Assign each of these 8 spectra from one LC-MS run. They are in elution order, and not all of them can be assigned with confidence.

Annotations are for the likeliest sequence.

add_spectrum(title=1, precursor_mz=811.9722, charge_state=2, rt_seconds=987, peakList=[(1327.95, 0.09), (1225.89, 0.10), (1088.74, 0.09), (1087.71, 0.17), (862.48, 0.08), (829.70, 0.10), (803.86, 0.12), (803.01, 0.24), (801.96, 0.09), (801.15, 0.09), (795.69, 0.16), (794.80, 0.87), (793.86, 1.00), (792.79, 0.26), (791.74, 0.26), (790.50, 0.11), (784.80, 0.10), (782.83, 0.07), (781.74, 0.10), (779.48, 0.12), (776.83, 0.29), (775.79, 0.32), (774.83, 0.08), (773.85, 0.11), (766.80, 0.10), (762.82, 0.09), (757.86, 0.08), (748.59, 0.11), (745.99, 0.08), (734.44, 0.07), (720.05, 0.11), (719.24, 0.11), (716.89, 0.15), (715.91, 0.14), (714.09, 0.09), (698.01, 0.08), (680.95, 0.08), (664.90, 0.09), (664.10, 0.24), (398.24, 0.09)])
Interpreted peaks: 664.10: y14^2, 803.01: prec-H2O^2, 1087.71: y11, 1225.89: b13, 1088.74: y11 isotope, 398.24: y4, 862.48: y9
Best hit: APQPAAPKPAAPKPGPK
Estimated confidence: weak, 60%
Measured neutral mass: 1621.930 Da

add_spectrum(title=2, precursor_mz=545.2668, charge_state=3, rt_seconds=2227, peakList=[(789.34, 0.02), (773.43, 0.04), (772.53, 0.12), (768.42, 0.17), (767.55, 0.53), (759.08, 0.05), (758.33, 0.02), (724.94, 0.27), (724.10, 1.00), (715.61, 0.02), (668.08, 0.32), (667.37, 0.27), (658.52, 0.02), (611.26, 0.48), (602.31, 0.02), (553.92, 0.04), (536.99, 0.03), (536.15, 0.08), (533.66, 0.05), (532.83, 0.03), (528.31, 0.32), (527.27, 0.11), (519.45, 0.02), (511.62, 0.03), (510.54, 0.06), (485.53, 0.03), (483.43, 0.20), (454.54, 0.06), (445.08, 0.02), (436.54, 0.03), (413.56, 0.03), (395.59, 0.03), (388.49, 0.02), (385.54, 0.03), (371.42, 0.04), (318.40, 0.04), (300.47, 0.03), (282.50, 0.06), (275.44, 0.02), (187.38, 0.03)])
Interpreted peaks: 724.10: y12^2, 767.55: y13^2, 611.26: y10^2, 667.37: y11^2, 772.53: y6-NH3, 527.27: b5, 282.50: b3-H2O, 773.43: y6-NH3 isotope, 553.92: y9^2, 413.56: b4, 187.38: b2, 300.47: b3
Best hit: VSLLNSMVSTC[Carbamidomethyl]HER picked at isotope +1
Estimated confidence: very strong, 99%
Mods: carbamidomethylation on C11
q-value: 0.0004
Measured neutral mass: 1632.779 Da (M+1 peak)

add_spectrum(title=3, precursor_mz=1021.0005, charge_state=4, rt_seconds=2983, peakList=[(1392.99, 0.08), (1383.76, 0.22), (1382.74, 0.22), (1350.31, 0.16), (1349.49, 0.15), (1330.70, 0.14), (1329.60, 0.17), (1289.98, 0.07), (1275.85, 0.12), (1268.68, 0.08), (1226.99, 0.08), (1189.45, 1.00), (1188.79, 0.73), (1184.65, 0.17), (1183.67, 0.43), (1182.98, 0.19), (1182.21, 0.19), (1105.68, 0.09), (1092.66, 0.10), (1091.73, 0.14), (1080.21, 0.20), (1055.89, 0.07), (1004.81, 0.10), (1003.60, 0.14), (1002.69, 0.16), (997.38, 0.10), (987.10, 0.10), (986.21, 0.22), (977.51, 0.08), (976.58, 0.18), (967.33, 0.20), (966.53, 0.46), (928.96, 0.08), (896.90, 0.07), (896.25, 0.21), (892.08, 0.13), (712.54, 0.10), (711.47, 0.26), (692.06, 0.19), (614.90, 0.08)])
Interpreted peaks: 1188.79: y32^3, 966.53: y26^3, 1183.67: b11, 1382.74: y12, 986.21: y19^2, 896.25: y24^3, 1080.21: y29^3, 1182.21: y22^2, 692.06: y12^2, 976.58: y8, 1184.65: b11 isotope, 1349.49: b25^2, 1091.73: y9, 1092.66: y9 isotope, 1268.68: y11-NH3 or a12, 977.51: y8 isotope, 614.90: y10^2
Best hit: TLSTIPTKPEDLPHWNYDGSSTGQAPGHDSEVYLIPR picked at isotope +2
Estimated confidence: strong, 85%
Mods: none
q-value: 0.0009
Measured neutral mass: 4079.973 Da (M+2 peak)

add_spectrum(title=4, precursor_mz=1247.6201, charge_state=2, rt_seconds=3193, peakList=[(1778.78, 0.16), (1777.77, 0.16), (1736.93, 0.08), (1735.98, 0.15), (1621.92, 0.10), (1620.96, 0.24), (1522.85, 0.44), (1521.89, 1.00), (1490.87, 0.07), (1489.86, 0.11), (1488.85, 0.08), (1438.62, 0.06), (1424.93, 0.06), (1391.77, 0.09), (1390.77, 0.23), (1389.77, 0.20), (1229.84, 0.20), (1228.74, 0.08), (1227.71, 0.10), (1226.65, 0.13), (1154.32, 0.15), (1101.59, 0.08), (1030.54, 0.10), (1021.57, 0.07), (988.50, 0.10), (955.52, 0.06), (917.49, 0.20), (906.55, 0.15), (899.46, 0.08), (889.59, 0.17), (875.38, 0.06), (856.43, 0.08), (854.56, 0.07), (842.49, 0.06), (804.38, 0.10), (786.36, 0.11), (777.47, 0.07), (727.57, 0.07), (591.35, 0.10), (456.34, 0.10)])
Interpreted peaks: 917.49: y7, 1777.77: b17, 1778.78: b17 isotope, 988.50: y8, 899.46: y7-H2O, 1101.59: b20-H2O^2
Best hit: NYGDLSALEEEGLDAAEKQWKK
Estimated confidence: weak, 50%
Lower-ranked matches: IVGVSC[Carbamidomethyl]SETAVYNEEGLDIPALR picked at isotope +2, very weak, 10%
Measured neutral mass: 2493.226 Da

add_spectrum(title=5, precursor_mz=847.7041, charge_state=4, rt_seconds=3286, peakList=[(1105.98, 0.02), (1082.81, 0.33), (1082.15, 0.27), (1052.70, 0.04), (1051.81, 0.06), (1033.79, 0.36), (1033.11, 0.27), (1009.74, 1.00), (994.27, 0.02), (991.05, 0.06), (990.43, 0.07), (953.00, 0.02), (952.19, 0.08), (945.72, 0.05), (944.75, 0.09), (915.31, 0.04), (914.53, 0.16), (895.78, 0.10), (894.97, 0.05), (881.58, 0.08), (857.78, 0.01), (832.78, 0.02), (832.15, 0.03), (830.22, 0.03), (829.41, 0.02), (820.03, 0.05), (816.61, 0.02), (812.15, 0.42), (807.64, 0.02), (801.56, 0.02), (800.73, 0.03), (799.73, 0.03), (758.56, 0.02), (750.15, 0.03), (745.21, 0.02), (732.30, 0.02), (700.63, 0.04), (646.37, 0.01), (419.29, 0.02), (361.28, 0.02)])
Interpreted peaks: 1033.11: y30^3, 1082.15: y31^3, 914.53: y26^3, 944.75: y17^2, 952.19: y27^3, 990.43: y28^3, 1051.81: y19^2, 894.97: y16^2, 700.63: b15^2, 799.73: b17^2, 750.15: b16^2, 758.56: y13^2, 361.28: b4, 646.37: b7
Best hit: AAFAGDIVAIGGLKDVVTGDTLC[Carbamidomethyl]DDKAPIILEK picked at isotope +2
Estimated confidence: very strong, 99%
Mods: carbamidomethylation on C23
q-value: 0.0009
Measured neutral mass: 3386.787 Da (M+2 peak)

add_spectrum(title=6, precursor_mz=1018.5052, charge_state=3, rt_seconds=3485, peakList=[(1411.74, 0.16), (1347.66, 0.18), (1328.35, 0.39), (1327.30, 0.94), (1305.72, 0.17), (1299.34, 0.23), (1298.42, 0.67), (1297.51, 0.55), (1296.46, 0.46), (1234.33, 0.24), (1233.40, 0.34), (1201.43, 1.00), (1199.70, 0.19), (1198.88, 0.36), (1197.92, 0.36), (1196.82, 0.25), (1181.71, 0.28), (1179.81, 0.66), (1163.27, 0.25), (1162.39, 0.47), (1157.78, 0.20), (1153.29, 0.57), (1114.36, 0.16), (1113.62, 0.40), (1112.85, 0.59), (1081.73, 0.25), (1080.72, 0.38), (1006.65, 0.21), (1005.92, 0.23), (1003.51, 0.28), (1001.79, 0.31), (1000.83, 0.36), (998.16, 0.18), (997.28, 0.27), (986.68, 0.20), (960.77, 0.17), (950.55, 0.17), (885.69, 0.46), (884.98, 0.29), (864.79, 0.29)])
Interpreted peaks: 1112.85: y19^2, 1297.51: y23^2, 1162.39: y20^2, 1296.46: y12, 1080.72: y10, 1197.92: y21^2, 1233.40: y22^2, 1081.73: y10 isotope, 986.68: b18^2, 1411.74: y13
Best hit: AVTSVEAAVNWLM[Oxidation]DHDTDPGIDEPLLVK picked at isotope +2
Estimated confidence: moderate, 80%
Lower-ranked matches: AVTSVEAAVN[Deamidated]WLM[Oxidation]DHDTDPGIDEPLLVK picked at isotope +1, very weak, 5%
Measured neutral mass: 3052.494 Da (M+2 peak)

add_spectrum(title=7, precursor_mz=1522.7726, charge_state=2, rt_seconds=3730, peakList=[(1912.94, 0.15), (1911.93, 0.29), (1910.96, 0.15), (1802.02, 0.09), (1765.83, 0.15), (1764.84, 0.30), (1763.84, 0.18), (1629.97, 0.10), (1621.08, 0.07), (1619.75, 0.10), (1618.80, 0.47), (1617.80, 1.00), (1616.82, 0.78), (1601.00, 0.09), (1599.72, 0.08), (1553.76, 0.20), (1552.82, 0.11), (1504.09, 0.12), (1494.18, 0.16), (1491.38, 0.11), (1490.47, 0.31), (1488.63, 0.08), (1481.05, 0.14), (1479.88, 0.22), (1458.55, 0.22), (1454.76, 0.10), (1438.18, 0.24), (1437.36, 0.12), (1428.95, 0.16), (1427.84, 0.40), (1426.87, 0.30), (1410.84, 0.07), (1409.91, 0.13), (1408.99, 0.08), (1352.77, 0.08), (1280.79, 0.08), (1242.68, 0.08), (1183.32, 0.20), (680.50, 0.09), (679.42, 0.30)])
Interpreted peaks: 1616.82: y13, 1427.84: b13, 679.42: b7, 1458.55: y24^2, 1183.32: y19^2, 1763.84: y14, 1428.95: b13 isotope, 1910.96: y15, 1409.91: y23^2 or b13-H2O, 680.50: b7 isotope, 1802.02: b16, 1280.79: b12, 1242.68: y10, 1599.72: y13-NH3, 1621.08: b15-H2O
Best hit: AGPLVQIPLQ[Deamidated]DFFPNYYDDSLELM[Oxidation]LK picked at isotope +1
Estimated confidence: very weak, 35%
Lower-ranked matches: AGPLVQIPLQDFFPNYYDDSLELM[Oxidation]LK picked at isotope +2, very weak, 25%; AGPLVQIPLQDFFPN[Deamidated]YYDDSLELM[Oxidation]LK picked at isotope +1, very weak, 20%; AGPLVQ[Deamidated]IPLQDFFPNYYDDSLELM[Oxidation]LK picked at isotope +1, very weak, 5%
Measured neutral mass: 3043.531 Da (M+1 peak)

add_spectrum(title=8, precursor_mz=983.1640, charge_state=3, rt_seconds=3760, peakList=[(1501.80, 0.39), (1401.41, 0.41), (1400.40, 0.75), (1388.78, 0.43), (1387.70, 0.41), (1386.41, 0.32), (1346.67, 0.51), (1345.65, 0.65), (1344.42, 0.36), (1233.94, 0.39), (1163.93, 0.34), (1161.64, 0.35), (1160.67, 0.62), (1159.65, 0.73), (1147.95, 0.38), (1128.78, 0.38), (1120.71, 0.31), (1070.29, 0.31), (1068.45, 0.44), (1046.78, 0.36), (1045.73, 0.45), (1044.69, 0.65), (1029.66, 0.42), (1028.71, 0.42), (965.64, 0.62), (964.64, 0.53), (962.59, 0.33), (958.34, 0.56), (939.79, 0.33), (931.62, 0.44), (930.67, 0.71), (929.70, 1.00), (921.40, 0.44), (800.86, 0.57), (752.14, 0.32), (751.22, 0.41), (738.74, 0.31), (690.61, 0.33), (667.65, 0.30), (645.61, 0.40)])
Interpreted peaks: 929.70: y9, 1400.40: b26^2, 1159.65: y11, 930.67: y9 isotope, 1345.65: y13, 1044.69: y10, 1160.67: y11 isotope, 800.86: b14^2, 1346.67: y13 isotope, 1045.73: y10 isotope, 1388.78: b12, 1501.80: b13, 1128.78: b21^2, 690.61: y6, 738.74: b7, 667.65: b6
Best hit: VLIDLLADQ[Deamidated]YQDIVDADDPAAADMLLK picked at isotope +2
Estimated confidence: weak, 45%
Lower-ranked matches: VLIDLLADQYQ[Deamidated]DIVDADDPAAADMLLK picked at isotope +2, weak, 45%
Measured neutral mass: 2946.470 Da (M+2 peak)

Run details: The sample derives from Chlamydomonas reinhardtii. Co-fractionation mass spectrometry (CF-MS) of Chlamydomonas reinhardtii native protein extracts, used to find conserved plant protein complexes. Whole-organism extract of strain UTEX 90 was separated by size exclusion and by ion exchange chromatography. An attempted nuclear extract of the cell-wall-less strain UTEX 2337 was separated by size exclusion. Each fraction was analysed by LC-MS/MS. Recorded for this sample: run type: fraction series; material: whole cells; fraction: 50. The sample was digested using trypsin. Frag. method: CID. Fragment m/z values are accurate only to about 0.5.